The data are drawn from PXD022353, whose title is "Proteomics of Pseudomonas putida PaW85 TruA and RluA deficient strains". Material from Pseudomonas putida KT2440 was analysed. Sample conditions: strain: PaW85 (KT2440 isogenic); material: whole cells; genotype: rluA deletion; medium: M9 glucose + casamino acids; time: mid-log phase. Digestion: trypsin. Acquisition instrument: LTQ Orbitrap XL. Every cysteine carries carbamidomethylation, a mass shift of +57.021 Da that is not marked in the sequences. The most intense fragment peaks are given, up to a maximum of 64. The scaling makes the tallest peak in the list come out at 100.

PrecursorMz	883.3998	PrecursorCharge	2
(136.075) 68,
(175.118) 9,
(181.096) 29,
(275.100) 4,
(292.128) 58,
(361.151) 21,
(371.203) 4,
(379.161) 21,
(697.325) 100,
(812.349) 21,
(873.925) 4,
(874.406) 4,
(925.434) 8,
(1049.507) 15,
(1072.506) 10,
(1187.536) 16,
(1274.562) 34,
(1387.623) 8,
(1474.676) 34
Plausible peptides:
* YQSLSDFLDPNDHSK (firm)
PTMs: none
Monoisotopic mass: 1764.7955 Da
Share of listed intensity explained: 86%
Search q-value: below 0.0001
Protein's organism: Pseudomonas putida
Stretches of unproven order: Y1-Q2, P10-D12, H13-K15
Peak identities: 136.075: immonium Y, 275.100: b2-NH3, 292.128: b2, 361.151: b3-H2O, 371.203: y3, 379.161: b3, 697.325: y6, 812.349: y7, 874.406: prec-H2O²⁺, 925.434: y8, 1072.506: y9, 1187.536: y10, 1274.562: y11, 1474.676: y13